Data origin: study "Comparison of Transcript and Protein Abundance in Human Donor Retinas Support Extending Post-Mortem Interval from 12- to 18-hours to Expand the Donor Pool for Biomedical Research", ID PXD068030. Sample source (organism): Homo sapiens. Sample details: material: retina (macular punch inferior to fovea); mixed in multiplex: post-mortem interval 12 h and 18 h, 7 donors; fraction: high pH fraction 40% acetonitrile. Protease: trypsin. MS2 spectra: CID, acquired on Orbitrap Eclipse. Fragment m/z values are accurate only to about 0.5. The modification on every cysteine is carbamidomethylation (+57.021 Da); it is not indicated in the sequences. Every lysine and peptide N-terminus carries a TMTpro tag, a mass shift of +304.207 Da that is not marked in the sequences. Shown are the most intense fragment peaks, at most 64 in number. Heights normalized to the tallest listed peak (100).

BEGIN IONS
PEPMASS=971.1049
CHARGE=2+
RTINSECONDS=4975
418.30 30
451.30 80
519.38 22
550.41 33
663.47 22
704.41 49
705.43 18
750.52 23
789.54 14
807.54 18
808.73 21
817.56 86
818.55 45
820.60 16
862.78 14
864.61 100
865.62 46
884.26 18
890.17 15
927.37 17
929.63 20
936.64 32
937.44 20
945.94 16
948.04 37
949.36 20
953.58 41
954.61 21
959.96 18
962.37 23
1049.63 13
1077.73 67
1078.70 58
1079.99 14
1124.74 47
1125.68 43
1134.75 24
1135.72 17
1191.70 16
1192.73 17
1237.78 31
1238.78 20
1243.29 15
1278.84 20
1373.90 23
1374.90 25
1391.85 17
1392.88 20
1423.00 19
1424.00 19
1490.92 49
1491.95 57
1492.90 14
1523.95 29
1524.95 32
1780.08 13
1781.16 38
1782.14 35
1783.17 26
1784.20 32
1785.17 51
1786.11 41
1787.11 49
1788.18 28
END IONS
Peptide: LTGQLFLGGSIVK 0.99
PTMs: only the fixed ones | Formula: C78[13C]14H155N17[15N]4O23 | Theoretical neutral mass: 1940.1956 Da | Intensity explained: 60% | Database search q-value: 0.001 | Source protein: Methanethiol oxidase (SELENBP1, Q13228) | Taxon: Homo sapiens | Measured neutral mass: 1940.195 Da
Ion assignments: 451.30 = y1; 550.41 = y2; 663.47 = y3; 750.52 = y4; 807.54 = y5; 864.61 = y6; 1124.74 = y8; 1237.78 = y9; 1423.00 = y11; 1523.95 = y12; 418.30 = b1; 519.38 = b2; 704.41 = b4; 817.56 = b5; 1077.73 = b7; 1134.75 = b8; 1191.70 = b9; 1278.84 = b10; 1391.85 = b11; 1490.92 = b12; 1373.90 = b11-H2O; 1374.90 = b11-NH3; 789.54 = a5 or y5-H2O; 962.37 = precursor-H2O++; 705.43 = b4 isotope; 818.55 = b5 isotope; 865.62 = y6 isotope; 1078.70 = b7 isotope; 1135.72 = b8 isotope; 1238.78 = y9 isotope; 1424.00 = y11 isotope; 1491.95 = b12 isotope; 1524.95 = y12 isotope